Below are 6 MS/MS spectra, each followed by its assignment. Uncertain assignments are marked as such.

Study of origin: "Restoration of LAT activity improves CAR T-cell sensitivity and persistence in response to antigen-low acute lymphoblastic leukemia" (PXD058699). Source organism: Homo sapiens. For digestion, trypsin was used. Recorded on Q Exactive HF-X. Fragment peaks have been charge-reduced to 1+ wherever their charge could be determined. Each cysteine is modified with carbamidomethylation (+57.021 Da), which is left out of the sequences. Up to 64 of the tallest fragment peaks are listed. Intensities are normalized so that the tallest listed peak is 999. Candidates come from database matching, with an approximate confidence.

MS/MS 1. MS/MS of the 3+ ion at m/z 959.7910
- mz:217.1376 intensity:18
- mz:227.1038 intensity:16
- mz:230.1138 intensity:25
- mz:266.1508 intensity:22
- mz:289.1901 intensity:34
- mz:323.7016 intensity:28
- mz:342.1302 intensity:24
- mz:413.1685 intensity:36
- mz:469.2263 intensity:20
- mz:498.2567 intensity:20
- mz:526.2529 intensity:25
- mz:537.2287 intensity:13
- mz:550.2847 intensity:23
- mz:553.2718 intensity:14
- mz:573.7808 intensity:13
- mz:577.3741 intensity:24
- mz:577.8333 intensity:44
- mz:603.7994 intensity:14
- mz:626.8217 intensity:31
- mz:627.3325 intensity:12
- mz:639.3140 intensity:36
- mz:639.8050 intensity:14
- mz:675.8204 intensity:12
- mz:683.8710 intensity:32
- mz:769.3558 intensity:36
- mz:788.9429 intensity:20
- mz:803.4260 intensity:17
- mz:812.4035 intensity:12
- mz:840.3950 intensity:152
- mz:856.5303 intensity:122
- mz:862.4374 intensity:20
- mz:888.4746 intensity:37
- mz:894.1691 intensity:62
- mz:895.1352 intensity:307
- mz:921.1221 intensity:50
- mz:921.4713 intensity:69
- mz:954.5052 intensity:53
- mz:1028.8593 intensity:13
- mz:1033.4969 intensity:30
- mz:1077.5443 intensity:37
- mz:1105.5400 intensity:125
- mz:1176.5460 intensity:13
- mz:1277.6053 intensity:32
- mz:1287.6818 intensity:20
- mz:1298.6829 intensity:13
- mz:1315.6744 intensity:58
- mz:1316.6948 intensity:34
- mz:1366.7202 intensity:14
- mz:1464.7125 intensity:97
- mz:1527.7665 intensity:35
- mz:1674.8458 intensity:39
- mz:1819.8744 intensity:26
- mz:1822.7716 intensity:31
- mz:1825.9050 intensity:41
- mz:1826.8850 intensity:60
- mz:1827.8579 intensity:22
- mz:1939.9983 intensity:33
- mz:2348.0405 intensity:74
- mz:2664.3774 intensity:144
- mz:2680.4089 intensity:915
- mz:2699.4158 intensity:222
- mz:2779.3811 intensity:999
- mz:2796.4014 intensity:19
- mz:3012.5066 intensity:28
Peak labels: y4 = 577.3741; y4(2+) = 289.1901; y7 = 954.5052; y11(2+) = 675.8204; y21(2+) = 1176.5460; b6 = 769.3558; b7 = 840.3950; b8(2+) = 469.2263; b10 = 1105.5400; b10(2+) = 553.2718; b12 = 1315.6744; b14 = 1527.7665; y5-98(2+) = 323.7016; y7-98 = 856.5303; y11-98(2+) = 626.8217; y13-98 = 1464.7125; y15-98 = 1674.8458; y18-98 = 1939.9983; b18-98 = 1825.9050; a7 = 812.4035; a10 = 1077.5443; a12 = 1287.6818; internal-ASA = 230.1138; internal-APP = 266.1508
Call: R(+6)DFTNEAPPAPLPDASAS(ph)PLS(ph)PHR(+6)R(+6)
Posterior probability: 80%
Other candidates: R(+6)DFTNEAPPAPLPDAS(ph)ASPLS(ph)PHR(+6)R(+6) (prob. 10%)
Same sequence; the site is what is uncertain.

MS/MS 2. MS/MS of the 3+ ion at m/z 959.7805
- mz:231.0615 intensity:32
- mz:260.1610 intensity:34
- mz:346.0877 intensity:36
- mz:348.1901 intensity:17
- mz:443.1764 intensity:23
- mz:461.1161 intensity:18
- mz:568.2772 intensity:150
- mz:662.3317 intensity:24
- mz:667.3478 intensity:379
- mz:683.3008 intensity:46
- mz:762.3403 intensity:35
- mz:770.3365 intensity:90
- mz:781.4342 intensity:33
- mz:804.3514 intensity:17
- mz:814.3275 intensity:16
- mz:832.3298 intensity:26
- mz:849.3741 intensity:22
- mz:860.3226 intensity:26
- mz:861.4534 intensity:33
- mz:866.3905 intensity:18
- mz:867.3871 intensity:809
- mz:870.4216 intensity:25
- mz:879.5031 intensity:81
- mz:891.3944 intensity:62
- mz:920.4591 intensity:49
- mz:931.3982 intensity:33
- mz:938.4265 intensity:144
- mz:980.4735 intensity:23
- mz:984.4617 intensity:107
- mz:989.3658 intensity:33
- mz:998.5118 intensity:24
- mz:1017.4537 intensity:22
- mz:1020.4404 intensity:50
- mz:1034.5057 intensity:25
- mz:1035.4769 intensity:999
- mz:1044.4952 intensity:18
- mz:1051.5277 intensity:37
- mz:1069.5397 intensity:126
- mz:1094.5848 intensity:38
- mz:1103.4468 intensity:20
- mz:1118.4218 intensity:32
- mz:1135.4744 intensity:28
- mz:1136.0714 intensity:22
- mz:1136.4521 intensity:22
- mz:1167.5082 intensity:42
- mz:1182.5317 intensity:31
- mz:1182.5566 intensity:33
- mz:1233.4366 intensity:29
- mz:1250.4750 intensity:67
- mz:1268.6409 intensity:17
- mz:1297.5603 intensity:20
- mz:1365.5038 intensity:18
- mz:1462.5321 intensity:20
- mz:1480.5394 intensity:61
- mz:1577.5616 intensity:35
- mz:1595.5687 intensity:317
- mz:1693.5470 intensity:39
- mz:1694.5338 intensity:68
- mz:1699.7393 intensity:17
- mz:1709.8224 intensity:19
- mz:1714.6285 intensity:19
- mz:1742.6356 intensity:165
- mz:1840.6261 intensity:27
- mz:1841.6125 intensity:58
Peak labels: y6 = 667.3478; y8 = 879.5031; y10 = 1094.5848; y12 = 1268.6409; b12 = 1167.5082; b9-98 = 870.4216; b11-98 = 998.5118; b12-98 = 1069.5397
Call: ITTLS(ph)PMGSGAAPSEESSSQVLPSSSQR(+6)
Posterior probability: 60%
Other candidates: ITT(ph)LSPMGSGAAPSEESSSQVLPSSSQR(+6) (prob. 10%); IT(ph)TLSPMGSGAAPSEESSSQVLPSSSQR(+6) (prob. 5%)
Same sequence; the site is what is uncertain.

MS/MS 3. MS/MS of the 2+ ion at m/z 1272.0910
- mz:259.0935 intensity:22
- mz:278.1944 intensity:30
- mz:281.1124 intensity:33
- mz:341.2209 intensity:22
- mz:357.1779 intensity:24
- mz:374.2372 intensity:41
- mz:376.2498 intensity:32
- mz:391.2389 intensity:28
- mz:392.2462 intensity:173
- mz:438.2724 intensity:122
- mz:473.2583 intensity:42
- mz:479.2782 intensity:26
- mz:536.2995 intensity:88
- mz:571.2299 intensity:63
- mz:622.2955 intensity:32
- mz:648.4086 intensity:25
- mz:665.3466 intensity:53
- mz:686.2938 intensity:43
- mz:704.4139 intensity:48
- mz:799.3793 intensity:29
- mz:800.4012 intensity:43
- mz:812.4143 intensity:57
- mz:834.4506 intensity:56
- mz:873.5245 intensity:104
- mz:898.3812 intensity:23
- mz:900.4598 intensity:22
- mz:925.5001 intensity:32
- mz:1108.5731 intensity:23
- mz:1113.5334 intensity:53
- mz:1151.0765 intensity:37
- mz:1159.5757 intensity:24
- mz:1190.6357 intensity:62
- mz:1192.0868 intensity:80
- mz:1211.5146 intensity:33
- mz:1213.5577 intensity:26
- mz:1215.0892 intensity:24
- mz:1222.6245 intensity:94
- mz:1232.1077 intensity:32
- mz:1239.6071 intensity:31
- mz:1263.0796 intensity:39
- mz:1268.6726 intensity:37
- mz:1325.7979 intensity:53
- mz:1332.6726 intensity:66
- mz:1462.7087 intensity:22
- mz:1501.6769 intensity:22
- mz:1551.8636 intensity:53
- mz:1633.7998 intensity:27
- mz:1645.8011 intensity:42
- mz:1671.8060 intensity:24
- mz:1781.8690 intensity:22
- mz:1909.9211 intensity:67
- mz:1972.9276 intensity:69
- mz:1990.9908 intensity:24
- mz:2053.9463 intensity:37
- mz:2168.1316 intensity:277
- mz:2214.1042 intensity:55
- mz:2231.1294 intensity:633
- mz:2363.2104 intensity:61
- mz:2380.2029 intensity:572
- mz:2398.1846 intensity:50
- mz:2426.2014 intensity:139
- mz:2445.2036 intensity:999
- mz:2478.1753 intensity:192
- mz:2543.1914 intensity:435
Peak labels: y4 = 392.2462; y5 = 479.2782; y6 = 536.2995; y7 = 665.3466; y8 = 812.4143; y9 = 925.5001; y12 = 1332.6726; y15 = 1645.8011; y18 = 1972.9276; b5 = 571.2299; b8 = 898.3812; b11 = 1211.5146; y4-18 = 374.2372; y20-64 = 2168.1316; y20-18 = 2214.1042; y21-18(2+) = 1151.0765; b5-98 = 473.2583; b8-98 = 800.4012; b11-98 = 1113.5334; b15-98 = 1633.7998; b17-98 = 1909.9211; b19-98 = 2053.9463; precursor-18(2+) = 1263.0796; precursor = 2543.1914
Call: S(ph)GSPR(+6)PTEPTDFLM(ox)LFEGSPSGK(+4)
Posterior probability: 55%
Other candidates: SGS(ph)PR(+6)PTEPTDFLM(ox)LFEGSPSGK(+4) (prob. 30%)
Same sequence; the site is what is uncertain.

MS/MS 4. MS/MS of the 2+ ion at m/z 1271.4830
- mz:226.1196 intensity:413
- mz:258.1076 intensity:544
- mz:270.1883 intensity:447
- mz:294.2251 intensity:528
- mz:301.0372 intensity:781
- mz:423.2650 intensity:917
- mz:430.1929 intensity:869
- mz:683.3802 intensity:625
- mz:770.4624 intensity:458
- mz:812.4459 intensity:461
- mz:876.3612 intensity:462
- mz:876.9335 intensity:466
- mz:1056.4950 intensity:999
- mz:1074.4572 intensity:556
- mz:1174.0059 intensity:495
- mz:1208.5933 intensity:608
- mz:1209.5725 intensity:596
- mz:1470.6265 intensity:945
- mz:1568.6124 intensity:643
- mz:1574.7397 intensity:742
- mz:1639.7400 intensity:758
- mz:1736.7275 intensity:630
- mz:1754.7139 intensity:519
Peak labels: y2 = 294.2251; y3 = 423.2650; y5 = 683.3802; y8 = 1056.4950; y12 = 1568.6124; y14 = 1754.7139; y12-98 = 1470.6265; b3-98 = 226.1196; internal-AGE = 258.1076
Call: T(ph)AAGEYDSVSES(ph)EDEEM(ox)LEIR(+6)
Posterior probability: 35%
Other candidates: TAAGEYDS(ph)VSES(ph)EDEEM(ox)LEIR(+6) (prob. 25%); TAAGEY(ph)DSVSES(ph)EDEEM(ox)LEIR(+6) (prob. 15%); T(ph)AAGEYDSVS(ph)ESEDEEM(ox)LEIR(+6) (prob. 5%)
Same sequence; the site is what is uncertain.

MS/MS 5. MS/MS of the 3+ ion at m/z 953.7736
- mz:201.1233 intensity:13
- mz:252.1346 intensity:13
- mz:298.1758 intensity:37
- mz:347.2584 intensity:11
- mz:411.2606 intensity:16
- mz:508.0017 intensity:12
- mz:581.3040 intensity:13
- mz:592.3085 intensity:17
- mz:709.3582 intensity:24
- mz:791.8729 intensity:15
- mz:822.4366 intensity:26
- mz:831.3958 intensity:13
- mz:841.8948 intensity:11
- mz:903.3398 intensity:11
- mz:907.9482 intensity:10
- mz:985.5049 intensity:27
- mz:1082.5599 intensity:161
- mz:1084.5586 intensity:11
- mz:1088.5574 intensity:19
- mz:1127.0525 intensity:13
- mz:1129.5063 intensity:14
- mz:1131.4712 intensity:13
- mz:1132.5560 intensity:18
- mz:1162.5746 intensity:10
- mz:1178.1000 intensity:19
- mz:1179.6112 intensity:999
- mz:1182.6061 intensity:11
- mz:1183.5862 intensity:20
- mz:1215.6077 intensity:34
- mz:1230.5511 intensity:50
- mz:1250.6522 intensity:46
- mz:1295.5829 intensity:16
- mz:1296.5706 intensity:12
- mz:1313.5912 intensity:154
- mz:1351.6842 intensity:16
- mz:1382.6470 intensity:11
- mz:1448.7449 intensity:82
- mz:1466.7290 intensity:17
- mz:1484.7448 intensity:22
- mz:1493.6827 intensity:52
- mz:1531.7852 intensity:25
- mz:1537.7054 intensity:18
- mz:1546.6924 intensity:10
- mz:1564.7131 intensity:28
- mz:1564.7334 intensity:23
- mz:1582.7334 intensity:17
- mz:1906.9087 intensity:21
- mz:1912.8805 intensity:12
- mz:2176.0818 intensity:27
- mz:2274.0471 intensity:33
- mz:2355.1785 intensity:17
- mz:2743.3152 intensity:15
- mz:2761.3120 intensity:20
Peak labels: y5 = 581.3040; y6 = 709.3582; y7 = 822.4366; y8 = 985.5049; y9 = 1082.5599; y10 = 1179.6112; y11 = 1250.6522; y12 = 1351.6842; y13 = 1448.7449; b3 = 298.1758; b4 = 411.2606; b11 = 1131.4712; b12 = 1230.5511; y10-17 = 1162.5746; y14-98 = 1531.7852; b13-98 = 1313.5912; b16-98 = 1582.7334; b16-98(2+) = 791.8729
Call: SPLLS(ph)ASHSGNVT(ph)PTAPPYLQESSPR(+6)
Posterior probability: 45%
Other candidates: SPLLSAS(ph)HSGNVT(ph)PTAPPYLQESSPR(+6) (prob. 30%); SPLLSASHS(ph)GNVT(ph)PTAPPYLQESSPR(+6) (prob. 25%)
Same sequence; the site is what is uncertain.

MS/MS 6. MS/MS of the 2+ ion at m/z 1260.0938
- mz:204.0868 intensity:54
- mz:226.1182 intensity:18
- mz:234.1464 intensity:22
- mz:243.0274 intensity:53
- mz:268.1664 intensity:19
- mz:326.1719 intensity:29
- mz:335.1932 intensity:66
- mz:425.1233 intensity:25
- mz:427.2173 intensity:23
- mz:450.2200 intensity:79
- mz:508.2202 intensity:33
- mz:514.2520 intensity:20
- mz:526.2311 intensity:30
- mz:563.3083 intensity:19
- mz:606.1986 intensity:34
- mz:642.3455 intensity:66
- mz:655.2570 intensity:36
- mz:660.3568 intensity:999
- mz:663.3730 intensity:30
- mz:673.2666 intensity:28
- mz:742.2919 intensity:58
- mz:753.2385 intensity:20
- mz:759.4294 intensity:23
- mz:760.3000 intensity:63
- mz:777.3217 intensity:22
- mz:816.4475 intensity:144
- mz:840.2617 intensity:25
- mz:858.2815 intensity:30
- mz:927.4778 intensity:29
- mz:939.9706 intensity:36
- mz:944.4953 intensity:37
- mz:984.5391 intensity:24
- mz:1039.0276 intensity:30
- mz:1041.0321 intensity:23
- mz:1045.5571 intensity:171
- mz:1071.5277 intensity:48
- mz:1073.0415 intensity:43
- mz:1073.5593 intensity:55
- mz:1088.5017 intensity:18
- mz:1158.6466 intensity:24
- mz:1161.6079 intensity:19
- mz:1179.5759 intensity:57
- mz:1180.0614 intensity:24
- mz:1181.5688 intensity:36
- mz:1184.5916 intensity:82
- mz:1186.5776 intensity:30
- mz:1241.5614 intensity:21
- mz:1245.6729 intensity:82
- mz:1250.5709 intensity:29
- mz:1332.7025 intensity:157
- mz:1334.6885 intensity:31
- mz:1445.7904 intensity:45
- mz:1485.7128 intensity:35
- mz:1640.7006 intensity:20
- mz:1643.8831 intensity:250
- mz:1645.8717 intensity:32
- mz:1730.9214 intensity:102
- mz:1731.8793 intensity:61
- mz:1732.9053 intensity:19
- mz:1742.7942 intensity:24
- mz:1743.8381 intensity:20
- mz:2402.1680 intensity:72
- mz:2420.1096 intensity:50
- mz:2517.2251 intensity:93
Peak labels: y2 = 234.1464; y3 = 335.1932; y4 = 450.2200; y5 = 563.3083; y6 = 660.3568; y7 = 759.4294; y8 = 816.4475; y10 = 1045.5571; y11 = 1158.6466; y12 = 1245.6729; y13 = 1332.7025; y14 = 1445.7904; y16 = 1643.8831; y17 = 1730.9214; y6-18 = 642.3455; y9-17 = 927.4778; y21-98(2+) = 1073.0415; b3-18 = 425.1233; b7-98 = 777.3217; b7-17 = 858.2815; b10-98 = 1088.5017; internal-PLD = 326.1719; internal-PLDT = 427.2173; internal-PLDTS = 514.2520
Call: QFS(ph)PTM(ox)SPTLSSITQGVPLDTSK selected as M+1
Posterior probability: 95%
Other candidates: none found